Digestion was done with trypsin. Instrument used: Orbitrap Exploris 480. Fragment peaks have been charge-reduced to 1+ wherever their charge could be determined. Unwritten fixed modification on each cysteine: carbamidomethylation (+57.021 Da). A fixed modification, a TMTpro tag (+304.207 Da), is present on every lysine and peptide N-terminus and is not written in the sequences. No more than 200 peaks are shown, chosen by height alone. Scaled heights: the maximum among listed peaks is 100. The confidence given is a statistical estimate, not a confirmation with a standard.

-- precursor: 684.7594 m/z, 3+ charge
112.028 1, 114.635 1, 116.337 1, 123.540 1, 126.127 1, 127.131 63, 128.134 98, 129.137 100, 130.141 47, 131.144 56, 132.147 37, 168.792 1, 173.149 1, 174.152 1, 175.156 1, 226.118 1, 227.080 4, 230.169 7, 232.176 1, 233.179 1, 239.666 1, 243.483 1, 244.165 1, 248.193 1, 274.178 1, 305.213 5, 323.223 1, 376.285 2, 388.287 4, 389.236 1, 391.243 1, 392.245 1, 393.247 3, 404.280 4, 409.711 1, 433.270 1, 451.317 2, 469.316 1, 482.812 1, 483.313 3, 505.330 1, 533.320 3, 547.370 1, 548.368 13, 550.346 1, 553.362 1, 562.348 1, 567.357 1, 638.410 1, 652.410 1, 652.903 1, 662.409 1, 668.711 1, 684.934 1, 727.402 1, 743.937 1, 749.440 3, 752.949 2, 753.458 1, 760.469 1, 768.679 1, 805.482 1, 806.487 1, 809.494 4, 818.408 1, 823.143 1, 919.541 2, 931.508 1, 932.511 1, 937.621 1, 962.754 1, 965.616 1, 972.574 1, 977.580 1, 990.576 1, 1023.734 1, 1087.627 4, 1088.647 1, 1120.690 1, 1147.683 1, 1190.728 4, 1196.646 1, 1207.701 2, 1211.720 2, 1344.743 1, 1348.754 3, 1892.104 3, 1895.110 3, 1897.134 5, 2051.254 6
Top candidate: VEKPAGISNPK
Estimated confidence: high
PTMs: only the fixed ones
Molecular formula: C74[13C]21H161N17[15N]6O25
Theoretical neutral mass: 2051.2561 Da
Backbone bonds with an ion: 10 of 10
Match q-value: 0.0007
Order not shown by the fragments: none
Fragment ions:
mz,ion
126.13,reporter
127.13,reporter
128.13,reporter
129.14,reporter
130.14,reporter
131.14,reporter
132.15,reporter
226.12,int. PAG
305.21,cleaved tag
376.29,a1
404.28,b1
451.32,y1
483.31,b3++
505.33,a2
533.32,b2
548.37,y2
567.36,b5++
652.41,b7++
662.41,y3
743.94,b9-H2O++
749.44,y4
752.95,b9++
753.46,b9++ M+1
760.47,y9++
919.54,y6
937.62,a3
965.62,b3
972.57,y7-H2O
990.58,y7
1087.63,y8
1190.73,b6